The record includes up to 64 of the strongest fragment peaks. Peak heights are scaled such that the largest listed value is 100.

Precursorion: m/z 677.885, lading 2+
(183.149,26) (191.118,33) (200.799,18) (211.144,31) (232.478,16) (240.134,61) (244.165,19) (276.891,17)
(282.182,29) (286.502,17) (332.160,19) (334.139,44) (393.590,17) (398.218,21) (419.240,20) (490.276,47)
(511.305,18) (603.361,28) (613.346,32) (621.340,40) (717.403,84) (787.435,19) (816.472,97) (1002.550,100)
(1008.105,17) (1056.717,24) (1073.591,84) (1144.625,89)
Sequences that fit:
* LPAAWVNIAPFR, 99%
PTMs: none | Molecular formula: C66H99N17O14 | Theoretical neutral mass: 1353.7557 Da | Cleavages seen: 9 of 11 | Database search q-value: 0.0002 | Protein's organism: Chlorobaculum tepidum | Precursor neutral mass: 1353.755 Da
Fragment annotation: 1002.550 -> y8, 816.472 -> y7, 1144.625 -> y10, 717.403 -> y6, 1073.591 -> y9, 240.134 -> int(PAA), 490.276 -> y4, 621.340 -> y11^2, 211.144 -> b2, 282.182 -> b3, 603.361 -> y5, 183.149 -> a2, 419.240 -> y3

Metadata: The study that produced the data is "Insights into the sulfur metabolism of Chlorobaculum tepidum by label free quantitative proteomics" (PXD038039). Species sampled: Chlorobaculum tepidum TLS. Sample details: material: extracellular sulfur globules; time: 40 hours post incubation. The protease used was trypsin. Ion dissociation was performed by HCD.